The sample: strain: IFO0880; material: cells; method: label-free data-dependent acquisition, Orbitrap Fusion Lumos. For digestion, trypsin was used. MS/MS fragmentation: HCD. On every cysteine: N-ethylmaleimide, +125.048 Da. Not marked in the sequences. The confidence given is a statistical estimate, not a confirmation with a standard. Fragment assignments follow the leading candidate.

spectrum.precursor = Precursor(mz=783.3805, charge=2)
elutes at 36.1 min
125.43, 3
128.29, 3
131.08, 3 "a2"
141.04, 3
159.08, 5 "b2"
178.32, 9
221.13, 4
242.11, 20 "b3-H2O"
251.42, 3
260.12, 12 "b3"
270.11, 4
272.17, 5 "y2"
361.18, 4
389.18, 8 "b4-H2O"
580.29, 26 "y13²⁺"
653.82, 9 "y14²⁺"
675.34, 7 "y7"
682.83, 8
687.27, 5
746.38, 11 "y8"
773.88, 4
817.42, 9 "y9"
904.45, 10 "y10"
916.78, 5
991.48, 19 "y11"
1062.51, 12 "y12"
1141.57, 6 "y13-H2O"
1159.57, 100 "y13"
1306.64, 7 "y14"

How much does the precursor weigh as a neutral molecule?
1564.746 Da, obtained as 2 × (m/z − 1.00728).

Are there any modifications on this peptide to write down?
No modifications to list.

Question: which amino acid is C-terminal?
It is arginine (R).

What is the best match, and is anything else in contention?
SATFPASSAASSASAPR (99%)

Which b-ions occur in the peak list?
b2 and b3.

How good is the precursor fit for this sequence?
The error is -1.1 ppm relative to the theoretical m/z of 783.3814.

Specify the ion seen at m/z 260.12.
The peak at m/z 260.12 comes from b3, that is, the first 3 residues (SAT), charge 1+.

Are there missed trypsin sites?
None were missed.